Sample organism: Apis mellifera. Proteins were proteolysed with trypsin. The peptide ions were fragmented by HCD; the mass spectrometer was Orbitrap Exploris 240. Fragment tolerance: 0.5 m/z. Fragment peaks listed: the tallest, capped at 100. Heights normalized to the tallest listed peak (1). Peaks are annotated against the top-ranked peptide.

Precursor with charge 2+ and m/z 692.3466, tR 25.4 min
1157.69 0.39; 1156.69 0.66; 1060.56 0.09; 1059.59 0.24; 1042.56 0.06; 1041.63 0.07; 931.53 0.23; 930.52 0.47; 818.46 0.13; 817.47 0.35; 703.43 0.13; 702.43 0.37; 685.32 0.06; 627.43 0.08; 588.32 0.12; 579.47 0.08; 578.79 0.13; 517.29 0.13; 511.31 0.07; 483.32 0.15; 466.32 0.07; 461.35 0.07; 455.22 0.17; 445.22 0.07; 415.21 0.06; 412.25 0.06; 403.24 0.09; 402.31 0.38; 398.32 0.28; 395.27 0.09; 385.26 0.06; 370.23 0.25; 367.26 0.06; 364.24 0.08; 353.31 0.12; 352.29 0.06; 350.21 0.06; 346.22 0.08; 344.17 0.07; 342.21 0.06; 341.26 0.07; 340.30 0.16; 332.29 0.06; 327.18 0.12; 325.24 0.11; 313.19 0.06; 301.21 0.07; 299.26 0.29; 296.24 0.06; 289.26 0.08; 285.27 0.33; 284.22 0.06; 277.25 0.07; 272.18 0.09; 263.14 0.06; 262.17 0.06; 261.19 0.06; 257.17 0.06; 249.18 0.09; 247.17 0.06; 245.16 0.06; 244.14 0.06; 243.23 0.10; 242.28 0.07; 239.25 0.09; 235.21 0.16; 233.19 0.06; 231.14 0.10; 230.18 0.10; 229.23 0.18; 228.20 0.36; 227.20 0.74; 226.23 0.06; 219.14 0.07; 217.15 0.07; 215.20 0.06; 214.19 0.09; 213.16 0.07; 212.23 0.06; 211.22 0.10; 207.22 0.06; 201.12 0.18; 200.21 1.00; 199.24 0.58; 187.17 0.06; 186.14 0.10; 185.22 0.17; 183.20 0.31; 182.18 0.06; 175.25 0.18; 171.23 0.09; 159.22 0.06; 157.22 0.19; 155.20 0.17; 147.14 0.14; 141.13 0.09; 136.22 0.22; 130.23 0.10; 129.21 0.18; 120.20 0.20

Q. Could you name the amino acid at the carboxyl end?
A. Residue: arginine (R).

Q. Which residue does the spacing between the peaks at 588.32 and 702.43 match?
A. Subtraction gives 114.11, which matches the residue mass of asparagine (N) (114.04).

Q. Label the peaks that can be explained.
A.
ion	m/z
y_1	175.25
y_2	289.26
y_3	402.31
y_4	517.29
y_5	588.32
y_6	702.43
y_7	817.47
y_8	930.52
y_9	1059.59
y_10	1156.69
y_10++	578.79
b_3	325.24
y_1-H2O	157.22
y_2-NH3	272.18
y_3-NH3	385.26
y_6-NH3	685.32
y_9-H2O	1041.63
b_2-NH3	211.22
a_2	200.21
y_3 iso1	403.24
y_6 iso1	703.43
y_7 iso1	818.46
y_8 iso1	931.53
y_9 iso1	1060.56
y_10 iso1	1157.69

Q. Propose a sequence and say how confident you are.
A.
- NLPEIDNADLNR: 0.99

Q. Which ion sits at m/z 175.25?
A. The peak at m/z 175.25 is y_1: the last residue (R), charge 1+.

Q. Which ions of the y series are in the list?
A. y1, y2, y3, y4, y5, y6, y7, y8, y9 and y10.